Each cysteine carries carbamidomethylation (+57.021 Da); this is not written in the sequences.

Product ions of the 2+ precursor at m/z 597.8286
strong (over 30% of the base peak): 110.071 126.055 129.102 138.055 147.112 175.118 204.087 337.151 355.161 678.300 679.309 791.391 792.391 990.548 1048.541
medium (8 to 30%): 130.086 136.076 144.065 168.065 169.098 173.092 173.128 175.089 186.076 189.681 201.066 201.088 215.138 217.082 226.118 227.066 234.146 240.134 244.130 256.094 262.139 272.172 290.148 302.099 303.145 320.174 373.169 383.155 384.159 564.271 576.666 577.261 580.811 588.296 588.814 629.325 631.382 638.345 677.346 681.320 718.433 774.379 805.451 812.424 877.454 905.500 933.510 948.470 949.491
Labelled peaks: 147.112 = y1 +K, 262.139 = y2 +D, 564.271 = y5 +SSQ, 677.346 = y6 +L, 320.174 = b2 +YR, 631.382 = b5 +VVL, 718.433 = b6 +S, 805.451 = b7 +S, 933.510 = b8 +Q, 1048.541 = b9 +D, 129.102 = y1-H2O, 130.086 = y1-NH3, 244.130 = y2-H2O, 373.169 = y3-NH3, 303.145 = b2-NH3, 588.814 = precursor-H2O++, 136.076 = imm(Y)
Proposed sequence: YRVVLSSQDK, secure
Modified residues: none
Monoisotopic mass: 1193.6404 Da
Precursor error: +1.8 ppm
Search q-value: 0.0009
Protein: BOS complex subunit NOMO1 (Nomo1, Q6GQT9)
Protein positions: 421-430
Organism: Mus musculus
Precursor neutral mass: 1193.643 Da
Residues the ladder does not order: Y1-R2

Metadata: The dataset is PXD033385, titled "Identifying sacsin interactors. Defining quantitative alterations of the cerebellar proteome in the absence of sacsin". Organisms in this study: Homo sapiens and Mus musculus. Digestion protease: trypsin. The experiment used HCD for fragmentation.